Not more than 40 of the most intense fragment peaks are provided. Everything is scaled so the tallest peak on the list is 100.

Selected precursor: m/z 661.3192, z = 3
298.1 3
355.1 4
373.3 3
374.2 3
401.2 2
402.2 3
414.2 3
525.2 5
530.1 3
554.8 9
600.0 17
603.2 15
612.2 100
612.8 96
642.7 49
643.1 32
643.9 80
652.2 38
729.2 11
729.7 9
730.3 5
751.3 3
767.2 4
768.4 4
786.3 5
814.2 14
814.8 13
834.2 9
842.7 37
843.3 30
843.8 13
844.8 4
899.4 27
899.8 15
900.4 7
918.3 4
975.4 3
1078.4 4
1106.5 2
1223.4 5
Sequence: SPLGGIFSDIEHNHCVEK
Estimated confidence: 0.99
Modified residues: none; Share of listed intensity explained: 39%; Bond coverage: 8 of 17; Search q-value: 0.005; Taxon: Saccharomyces cerevisiae
Peak assignments: 729.2 (y6), 554.8 (y9++), 1223.4 (y10), 612.2 (y10++), 729.7 (y12++), 814.2 (y14++), 842.7 (y15++), 899.4 (y16++), 600.0 (y16+++), 298.1 (b3), 355.1 (b4), 525.2 (b6), 918.3 (b17++), 603.2 (y10-H2O++), 834.2 (y15-NH3++ or y15-H2O++)

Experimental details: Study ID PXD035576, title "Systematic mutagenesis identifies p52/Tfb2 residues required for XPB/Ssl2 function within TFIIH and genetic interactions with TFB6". Origin (species): Saccharomyces cerevisiae. The sample: material: Rad3-protein A immunoprecipitate (TFIIH) from whole-cell extract; medium: CSM minus leucine; extract: IgG pull-down, TEV elution, trypsin digest. The digest was prepared with trypsin. Spectra from Orbitrap Eclipse. Fragment tolerance: 0.5 m/z.